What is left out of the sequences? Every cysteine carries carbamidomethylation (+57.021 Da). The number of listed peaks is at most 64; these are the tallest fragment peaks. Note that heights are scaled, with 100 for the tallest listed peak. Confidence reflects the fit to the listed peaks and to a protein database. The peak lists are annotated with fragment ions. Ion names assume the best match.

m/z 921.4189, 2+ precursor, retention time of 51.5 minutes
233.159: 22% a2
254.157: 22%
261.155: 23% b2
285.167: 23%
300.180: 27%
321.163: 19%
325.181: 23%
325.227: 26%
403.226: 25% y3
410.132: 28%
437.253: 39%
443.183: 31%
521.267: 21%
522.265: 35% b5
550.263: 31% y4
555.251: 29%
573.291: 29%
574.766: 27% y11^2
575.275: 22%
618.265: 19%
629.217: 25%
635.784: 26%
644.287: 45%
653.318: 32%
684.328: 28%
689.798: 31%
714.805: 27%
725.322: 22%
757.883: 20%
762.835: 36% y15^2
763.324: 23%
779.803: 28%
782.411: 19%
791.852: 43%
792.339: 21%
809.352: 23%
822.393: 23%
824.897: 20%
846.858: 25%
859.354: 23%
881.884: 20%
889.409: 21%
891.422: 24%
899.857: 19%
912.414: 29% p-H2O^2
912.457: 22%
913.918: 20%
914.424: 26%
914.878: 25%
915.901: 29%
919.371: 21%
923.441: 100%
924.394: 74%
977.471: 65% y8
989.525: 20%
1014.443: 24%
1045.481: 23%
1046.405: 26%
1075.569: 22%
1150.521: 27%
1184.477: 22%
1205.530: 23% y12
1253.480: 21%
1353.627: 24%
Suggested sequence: LFGFGDGGGGPTQTM(ox)LDR
Certainty: 0.60

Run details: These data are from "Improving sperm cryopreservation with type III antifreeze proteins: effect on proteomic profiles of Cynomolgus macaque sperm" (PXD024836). Sample conditions: organism: Macaca fascicularis; material: sperm. The protease used was trypsin. Measured on timsTOF Pro.